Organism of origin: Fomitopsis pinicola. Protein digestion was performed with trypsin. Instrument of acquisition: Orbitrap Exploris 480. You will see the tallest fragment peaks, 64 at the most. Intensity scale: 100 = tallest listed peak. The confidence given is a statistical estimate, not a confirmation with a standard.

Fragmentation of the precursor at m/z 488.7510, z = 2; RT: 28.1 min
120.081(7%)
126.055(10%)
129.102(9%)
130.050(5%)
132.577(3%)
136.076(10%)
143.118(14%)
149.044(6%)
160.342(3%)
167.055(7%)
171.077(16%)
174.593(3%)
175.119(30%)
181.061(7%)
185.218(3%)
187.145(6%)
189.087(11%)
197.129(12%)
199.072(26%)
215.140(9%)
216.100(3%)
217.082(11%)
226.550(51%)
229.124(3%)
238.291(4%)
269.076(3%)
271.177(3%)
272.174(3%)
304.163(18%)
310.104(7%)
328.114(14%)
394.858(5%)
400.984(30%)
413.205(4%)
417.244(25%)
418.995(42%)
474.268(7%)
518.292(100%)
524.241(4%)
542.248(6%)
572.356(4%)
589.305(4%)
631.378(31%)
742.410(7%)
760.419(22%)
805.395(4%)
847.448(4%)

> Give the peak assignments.
y1 +R (175.119), y2 +E (304.163), y3 +L (417.244), y4 +T (518.292), y5 +I (631.378), y6 +E (760.419), y7 +S (847.448), b2 +ES (217.082), y6-H2O (742.410), b2-H2O (199.072), b3-H2O (328.114), b5-H2O (542.248), a2 (189.087), internal IT-CO (187.145), internal IT-H2O (197.129), internal IT (215.140)

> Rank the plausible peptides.
ESEITLER
Match confidence: 0.99
Alternatives: -

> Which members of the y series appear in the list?
y1, y2, y3, y4, y5, y6 and y7.

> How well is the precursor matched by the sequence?
Error in ppm: +0.2 (calculated m/z 488.7509).

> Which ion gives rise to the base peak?
That peak, m/z 518.292, is y4: the last 4 residues (TLER), charge 1+.

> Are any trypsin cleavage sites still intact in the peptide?
None were missed.